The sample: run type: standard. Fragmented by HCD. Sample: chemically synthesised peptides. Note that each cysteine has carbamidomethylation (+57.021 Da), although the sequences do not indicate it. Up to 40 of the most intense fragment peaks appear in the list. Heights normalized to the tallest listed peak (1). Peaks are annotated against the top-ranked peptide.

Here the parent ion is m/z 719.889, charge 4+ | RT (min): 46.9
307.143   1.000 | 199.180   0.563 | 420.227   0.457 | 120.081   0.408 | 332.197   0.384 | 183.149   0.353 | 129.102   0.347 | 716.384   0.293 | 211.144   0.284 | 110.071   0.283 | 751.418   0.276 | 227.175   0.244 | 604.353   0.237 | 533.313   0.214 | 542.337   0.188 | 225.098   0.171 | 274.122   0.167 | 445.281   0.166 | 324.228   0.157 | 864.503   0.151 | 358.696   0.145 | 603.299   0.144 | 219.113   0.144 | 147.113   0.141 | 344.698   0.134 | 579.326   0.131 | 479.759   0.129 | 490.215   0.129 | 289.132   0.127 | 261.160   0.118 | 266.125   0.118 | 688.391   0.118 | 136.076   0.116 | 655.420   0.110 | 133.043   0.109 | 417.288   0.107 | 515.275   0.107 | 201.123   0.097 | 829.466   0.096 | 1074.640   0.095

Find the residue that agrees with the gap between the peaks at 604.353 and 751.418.
The spacing comes out at 147.065. That corresponds to phenylalanine (F), residue mass 147.068.

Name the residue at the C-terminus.
Residue: lysine (K).

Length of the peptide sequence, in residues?
The peptide is 26 residues long.

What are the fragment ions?
H immonium = 110.07; F immonium = 120.08; y1-H2O = 129.10; C(cam) immonium = 133.04; y1 = 147.11; PL-CO internal = 183.15; a2 = 199.18; LS internal = 201.12; PL internal = 211.14; FA internal = 219.11; SH internal = 225.10; b2 = 227.18; LF internal = 261.16; HGA internal = 266.13; IC internal = 274.12; y2-H2O = 289.13; y2 = 307.14; PLL internal = 324.23; LFA internal = 332.20; b7 2+ = 358.70; y3 = 420.23; LLFA internal = 445.28; b9 2+ = 479.76; b10 2+ = 515.28; y4 = 533.31; PLLFA internal = 542.34; b6 = 579.33; y5 = 604.35; PLLFAI internal = 655.42; a7 = 688.39; b7 = 716.38; y6 = 751.42; b8 = 829.47; y7 = 864.50; y9 = 1074.64

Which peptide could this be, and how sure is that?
{"LLSHGAHIEALDKDSNTPLLFAIICK": 0.99}

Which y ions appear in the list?
y1, y2, y3, y4, y5, y6, y7 and y9.